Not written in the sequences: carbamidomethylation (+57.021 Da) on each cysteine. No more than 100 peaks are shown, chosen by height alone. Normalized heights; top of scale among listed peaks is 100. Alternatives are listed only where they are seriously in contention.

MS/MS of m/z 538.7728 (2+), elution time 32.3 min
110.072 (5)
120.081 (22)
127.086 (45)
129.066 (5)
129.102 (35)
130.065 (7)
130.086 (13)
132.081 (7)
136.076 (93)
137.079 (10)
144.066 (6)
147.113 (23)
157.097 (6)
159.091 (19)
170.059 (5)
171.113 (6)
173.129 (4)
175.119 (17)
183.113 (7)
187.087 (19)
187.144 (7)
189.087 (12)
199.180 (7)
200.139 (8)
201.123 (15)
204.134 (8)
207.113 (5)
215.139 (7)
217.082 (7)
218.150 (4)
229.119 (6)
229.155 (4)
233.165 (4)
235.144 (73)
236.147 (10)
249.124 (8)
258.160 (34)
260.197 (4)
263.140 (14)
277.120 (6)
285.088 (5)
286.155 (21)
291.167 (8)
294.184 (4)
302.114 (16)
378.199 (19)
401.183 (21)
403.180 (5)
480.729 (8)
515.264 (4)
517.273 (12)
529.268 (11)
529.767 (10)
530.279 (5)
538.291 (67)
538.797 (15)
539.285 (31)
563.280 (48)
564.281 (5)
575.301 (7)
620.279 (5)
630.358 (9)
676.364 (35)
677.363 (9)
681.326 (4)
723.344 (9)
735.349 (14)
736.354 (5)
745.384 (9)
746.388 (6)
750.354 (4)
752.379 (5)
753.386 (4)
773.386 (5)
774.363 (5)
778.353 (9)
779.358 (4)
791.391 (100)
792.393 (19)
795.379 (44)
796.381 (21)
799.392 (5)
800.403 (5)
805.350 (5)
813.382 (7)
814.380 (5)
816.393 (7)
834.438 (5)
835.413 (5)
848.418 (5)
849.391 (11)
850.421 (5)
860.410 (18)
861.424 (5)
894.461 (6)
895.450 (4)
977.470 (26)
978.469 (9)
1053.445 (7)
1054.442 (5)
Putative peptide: VWDIGQSSGK
P(correct): 99%
Modified residues: none
Matched intensity: 34%
Cleavages seen: 8 of 9
Neutral mass: 1075.531 Da
Order taken from the database: G5-Q6
Peaks accounted for: y1-H2O = 129.102 | y1-NH3 = 130.086 | y1 = 147.113 | imm. W = 159.091 | y2 = 204.134 | a2 = 258.160 | b2 = 286.155 | y3 = 291.167 | y4 = 378.199 | b3 = 401.183 | y9-NH3++ = 480.729 | y6 = 563.280 | y6 isotope = 564.281 | y7 = 676.364 | y7 isotope = 677.363 | y8-H2O = 773.386 | y8-NH3 = 774.363 | y8 = 791.391 | y8 isotope = 792.393 | y9 = 977.470 | y9 isotope = 978.469

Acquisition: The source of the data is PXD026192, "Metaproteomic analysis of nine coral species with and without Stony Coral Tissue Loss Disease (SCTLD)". Conditions of this sample: organism: Pseudodiploria clivosa; material: coral nubbin (tissue with skeleton). For digestion, trypsin was used. The peptides were measured on Orbitrap Fusion Lumos.